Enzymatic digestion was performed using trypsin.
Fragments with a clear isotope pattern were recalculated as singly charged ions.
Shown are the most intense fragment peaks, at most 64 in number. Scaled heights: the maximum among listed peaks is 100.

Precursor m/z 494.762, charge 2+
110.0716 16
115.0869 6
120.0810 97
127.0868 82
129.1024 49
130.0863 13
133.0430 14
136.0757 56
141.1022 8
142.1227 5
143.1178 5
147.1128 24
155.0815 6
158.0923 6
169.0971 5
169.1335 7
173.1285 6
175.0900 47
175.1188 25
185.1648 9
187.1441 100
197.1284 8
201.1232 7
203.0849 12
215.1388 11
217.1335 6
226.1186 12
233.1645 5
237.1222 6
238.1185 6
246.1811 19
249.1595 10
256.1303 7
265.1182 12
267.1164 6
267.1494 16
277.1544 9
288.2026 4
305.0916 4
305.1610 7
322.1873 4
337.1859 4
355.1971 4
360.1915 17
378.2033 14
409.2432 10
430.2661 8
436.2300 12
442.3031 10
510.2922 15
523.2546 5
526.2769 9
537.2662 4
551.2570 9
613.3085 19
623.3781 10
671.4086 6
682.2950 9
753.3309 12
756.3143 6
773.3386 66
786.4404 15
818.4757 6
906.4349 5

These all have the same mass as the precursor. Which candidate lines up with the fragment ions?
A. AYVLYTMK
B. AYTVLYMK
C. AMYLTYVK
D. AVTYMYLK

Choose C, AMYLTYVK.

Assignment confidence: firm, 99%
Fragment ions: 136.0757 [Y immonium], 129.1024 [y1-H2O], 175.0900 [a2], 147.1128 [y1], 246.1811 [y2], 360.1915 [internal YLT-H2O], 786.4404 [y6], 510.2922 [y4], 378.2033 [internal YLT], 130.0863 [y1-NH3], 203.0849 [b2], 409.2432 [y3], 623.3781 [y5]